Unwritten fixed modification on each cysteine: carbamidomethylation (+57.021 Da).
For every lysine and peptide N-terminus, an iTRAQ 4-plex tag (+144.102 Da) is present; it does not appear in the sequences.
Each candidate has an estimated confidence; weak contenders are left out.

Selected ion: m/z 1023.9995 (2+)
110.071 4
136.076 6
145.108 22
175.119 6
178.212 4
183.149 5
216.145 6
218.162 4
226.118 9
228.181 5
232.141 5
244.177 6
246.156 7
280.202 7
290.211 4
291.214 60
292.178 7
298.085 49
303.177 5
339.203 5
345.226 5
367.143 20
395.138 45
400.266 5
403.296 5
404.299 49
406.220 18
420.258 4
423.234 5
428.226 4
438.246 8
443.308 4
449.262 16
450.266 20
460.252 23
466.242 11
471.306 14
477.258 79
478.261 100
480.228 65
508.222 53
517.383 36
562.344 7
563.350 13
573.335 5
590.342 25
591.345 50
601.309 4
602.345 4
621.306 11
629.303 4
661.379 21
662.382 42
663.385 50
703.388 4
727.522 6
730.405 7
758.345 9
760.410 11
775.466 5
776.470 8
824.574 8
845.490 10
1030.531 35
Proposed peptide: ASYYEISVDDGPWEK (confidence 0.90)
PTMs: only the fixed ones | Theoretical neutral mass: 2045.9826 Da | Mass error: +0.9 ppm | Cleavages seen: 9 of 14 | From protein: NAD kinase 2, mitochondrial (Nadk2, Q8C5H8) | Residues: 298-312 | Species: Mus musculus | Precursor neutral mass: 2045.984 Da
Explained peaks: imm(Y) = 136.08, tag ion = 145.11, b_1 = 216.15, y_1 = 291.21, b_2 = 303.18, y_2 = 420.26, a_3 = 438.25, b_3 = 466.24, a_4 = 601.31, b_4 = 629.30, y_4 = 703.39, b_5 = 758.35, y_5 = 760.41

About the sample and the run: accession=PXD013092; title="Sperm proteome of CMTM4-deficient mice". Sample: Mus musculus. Sample conditions: material: sperm; itraq mix: Cmtm4 knockout and wild type. Digestion was done with trypsin. Instrument of acquisition: Q Exactive.